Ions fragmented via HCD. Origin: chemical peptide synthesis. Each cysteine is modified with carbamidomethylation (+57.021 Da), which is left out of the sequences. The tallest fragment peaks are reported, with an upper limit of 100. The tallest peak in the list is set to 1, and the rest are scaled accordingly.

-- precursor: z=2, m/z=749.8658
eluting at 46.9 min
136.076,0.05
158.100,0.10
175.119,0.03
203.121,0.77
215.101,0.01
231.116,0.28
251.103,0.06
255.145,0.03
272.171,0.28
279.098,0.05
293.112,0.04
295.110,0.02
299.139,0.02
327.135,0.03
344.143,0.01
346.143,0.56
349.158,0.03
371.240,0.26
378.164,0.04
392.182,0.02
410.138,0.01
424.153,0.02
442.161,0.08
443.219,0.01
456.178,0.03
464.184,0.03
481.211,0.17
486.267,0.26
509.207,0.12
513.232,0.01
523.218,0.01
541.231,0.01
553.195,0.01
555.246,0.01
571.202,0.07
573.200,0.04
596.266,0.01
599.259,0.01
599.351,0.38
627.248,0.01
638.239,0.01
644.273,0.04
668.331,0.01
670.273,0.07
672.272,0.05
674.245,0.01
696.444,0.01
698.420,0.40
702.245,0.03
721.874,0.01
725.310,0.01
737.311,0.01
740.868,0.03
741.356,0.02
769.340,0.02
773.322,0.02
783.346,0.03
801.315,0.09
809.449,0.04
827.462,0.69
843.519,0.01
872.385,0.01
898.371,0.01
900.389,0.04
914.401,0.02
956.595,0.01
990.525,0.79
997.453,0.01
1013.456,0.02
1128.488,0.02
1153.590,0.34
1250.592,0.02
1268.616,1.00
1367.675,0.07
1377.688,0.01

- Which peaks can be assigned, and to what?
  175.119 (y1 +R), 272.171 (y2 +P), 371.240 (y3 +V), 486.267 (y4 +D), 599.351 (y5 +L), 698.420 (y6 +V), 827.462 (y7 +E), 990.525 (y8 +Y), 1153.590 (y9 +Y), 1268.616 (y10 +D), 1367.675 (y11 +V), 231.116 (b2 +MV), 346.143 (b3 +D), 509.207 (b4 +Y), 672.272 (b5 +Y), 801.315 (b6 +E), 1013.456 (b8 +VL), 1128.488 (b9 +D), 255.145 (y2-NH3), 809.449 (y7-H2O), 203.121 (a2), 481.211 (a4), 644.273 (a5), 773.322 (a6), 741.356 (prec-NH3²⁺), 215.101 (int. VD), 251.103 (int. DY-CO), 279.098 (int. DY), 293.112 (int. YE), 299.139 (int. YY-CO), 327.135 (int. YY), 378.164 (int. VDY), 392.182 (int. YEV), 442.161 (int. DYY), 456.178 (int. YYE), 541.231 (int. VDYY), 555.246 (int. YYEV), 571.202 (int. DYYE), 136.076 (immonium Y)

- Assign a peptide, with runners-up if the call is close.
  MVDYYEVLDVPR
Confidence in the match: 0.99

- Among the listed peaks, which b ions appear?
  b2, b3, b4, b5, b6, b8 and b9.

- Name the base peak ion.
  m/z: 1268.616 | Ion: y10 | Description: the last 10 residues (DYYEVLDVPR), charge 1+